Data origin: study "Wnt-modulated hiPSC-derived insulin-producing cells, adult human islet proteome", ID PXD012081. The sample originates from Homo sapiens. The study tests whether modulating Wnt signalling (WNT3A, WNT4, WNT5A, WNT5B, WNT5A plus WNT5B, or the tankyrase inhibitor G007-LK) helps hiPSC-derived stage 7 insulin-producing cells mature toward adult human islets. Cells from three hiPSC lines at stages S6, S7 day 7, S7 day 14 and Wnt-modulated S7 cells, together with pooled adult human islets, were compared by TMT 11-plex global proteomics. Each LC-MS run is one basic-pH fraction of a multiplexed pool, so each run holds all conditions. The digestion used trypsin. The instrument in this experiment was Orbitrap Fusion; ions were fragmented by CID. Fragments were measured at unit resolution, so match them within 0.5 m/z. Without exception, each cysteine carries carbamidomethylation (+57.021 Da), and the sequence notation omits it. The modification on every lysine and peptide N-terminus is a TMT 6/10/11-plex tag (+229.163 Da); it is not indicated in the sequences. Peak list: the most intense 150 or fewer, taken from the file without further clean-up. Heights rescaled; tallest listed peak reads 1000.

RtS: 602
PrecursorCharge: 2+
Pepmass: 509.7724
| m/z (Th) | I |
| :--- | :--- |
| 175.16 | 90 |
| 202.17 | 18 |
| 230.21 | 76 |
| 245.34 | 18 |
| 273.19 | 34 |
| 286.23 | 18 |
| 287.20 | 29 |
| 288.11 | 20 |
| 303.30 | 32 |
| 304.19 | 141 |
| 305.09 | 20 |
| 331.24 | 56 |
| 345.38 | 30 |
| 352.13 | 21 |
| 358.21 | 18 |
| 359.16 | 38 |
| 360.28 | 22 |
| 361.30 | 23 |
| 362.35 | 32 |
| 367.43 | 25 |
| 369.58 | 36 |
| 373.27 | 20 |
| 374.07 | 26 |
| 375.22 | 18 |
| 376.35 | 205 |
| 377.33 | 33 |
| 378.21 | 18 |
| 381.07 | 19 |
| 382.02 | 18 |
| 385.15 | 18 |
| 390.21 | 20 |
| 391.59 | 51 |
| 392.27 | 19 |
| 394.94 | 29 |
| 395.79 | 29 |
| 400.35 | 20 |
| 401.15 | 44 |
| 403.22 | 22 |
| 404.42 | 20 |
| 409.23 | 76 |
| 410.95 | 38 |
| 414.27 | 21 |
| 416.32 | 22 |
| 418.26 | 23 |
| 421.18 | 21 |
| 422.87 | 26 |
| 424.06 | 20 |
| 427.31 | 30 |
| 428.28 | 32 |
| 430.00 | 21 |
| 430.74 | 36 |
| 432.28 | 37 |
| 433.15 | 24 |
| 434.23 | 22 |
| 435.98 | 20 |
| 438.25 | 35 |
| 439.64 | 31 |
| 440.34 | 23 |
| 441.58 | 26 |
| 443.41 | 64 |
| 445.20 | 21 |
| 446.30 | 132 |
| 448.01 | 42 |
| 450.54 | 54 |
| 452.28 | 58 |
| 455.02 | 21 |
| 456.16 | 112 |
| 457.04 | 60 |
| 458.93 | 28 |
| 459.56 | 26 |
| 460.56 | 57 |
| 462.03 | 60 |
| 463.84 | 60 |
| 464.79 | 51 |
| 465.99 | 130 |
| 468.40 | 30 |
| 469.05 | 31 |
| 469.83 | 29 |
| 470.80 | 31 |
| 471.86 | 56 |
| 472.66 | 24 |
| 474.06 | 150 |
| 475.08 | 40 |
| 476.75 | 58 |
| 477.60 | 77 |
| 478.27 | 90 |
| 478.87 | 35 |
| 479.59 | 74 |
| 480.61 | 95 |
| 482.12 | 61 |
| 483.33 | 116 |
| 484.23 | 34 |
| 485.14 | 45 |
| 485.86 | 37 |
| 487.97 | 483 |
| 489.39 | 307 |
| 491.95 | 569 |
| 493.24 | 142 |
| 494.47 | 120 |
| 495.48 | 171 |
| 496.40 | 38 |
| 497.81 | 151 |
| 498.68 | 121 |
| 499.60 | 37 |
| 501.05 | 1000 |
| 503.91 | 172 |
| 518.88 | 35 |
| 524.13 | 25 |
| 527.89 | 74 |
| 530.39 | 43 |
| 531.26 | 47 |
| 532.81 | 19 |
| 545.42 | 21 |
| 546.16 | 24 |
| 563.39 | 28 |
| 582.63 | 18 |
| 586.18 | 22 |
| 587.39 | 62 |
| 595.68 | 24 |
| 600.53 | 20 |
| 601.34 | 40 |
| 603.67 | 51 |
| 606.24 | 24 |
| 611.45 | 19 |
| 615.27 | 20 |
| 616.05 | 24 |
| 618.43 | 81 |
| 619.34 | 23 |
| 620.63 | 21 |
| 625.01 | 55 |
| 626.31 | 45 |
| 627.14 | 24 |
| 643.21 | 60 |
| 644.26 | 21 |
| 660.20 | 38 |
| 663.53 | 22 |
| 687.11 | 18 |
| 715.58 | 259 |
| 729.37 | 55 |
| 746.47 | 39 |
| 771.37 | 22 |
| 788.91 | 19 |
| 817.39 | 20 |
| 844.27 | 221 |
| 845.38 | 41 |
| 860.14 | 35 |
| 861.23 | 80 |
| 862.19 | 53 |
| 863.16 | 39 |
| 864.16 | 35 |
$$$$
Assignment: TEAESPR
Chance of being right: 0.55
Close rivals: TPSAEER 0.05
More than one sequence is compatible with the scan.
Peak identities (first sequence): 175.16 = y1 | 359.16 = y3 | 487.97 = y4 | 531.26 = b3 | 660.20 = b4 | 844.27 = b6 | 501.05 = p-18^2 | 845.38 = b6 iso1